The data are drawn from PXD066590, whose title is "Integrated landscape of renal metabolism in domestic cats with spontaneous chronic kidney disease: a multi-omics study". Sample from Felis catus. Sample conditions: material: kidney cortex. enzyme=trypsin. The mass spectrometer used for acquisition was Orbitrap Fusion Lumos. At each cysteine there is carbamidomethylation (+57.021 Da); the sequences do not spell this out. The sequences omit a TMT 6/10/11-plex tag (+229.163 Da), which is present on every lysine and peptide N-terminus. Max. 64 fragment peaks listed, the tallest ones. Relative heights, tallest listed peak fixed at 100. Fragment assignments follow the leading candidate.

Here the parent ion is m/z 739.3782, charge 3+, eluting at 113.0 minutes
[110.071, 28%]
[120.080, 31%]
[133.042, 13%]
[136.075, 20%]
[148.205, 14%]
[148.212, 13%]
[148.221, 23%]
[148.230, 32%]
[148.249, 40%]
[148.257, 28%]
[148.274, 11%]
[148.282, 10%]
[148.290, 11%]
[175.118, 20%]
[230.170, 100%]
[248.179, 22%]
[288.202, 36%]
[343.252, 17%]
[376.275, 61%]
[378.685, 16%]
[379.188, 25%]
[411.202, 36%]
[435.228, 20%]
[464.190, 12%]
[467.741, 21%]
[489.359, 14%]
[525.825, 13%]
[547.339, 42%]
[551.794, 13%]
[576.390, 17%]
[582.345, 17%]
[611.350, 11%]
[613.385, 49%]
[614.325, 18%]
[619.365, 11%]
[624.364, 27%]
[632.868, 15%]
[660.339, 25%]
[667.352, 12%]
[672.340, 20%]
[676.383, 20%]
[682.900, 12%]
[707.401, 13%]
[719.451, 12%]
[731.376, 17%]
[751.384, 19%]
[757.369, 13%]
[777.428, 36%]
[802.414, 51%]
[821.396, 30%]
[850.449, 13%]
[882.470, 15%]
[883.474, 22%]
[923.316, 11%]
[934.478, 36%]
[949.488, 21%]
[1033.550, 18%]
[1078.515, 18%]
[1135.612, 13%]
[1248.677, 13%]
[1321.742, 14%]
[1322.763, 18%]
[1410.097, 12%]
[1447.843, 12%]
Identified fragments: 376.275 (y1), 547.339 (y3), 676.383 (y4), 777.428 (y5), 660.339 (b4), 731.376 (b5), 802.414 (b6), 949.488 (b7), 1078.515 (b8), 120.080 (imm(F)), 230.170 (whole tag)
Proposed peptide: ESVN[Deamidated]AAFEM[Oxidation]TLTEGNK
Estimated confidence: fairly confident
Elemental formula: C89[13C]8H156N20[15N]2O34S; Calculated monoisotopic mass: 2215.1084 Da; Precursor mass error: +2.0 ppm; Cleavages seen: 9 of 15; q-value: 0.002; Source protein: Enoyl-CoA hydratase, mitochondrial (A0ABI7X9J1); Protein's organism: Felis catus; Stretches of unproven order: E1-N4, M9-L11, G14-N15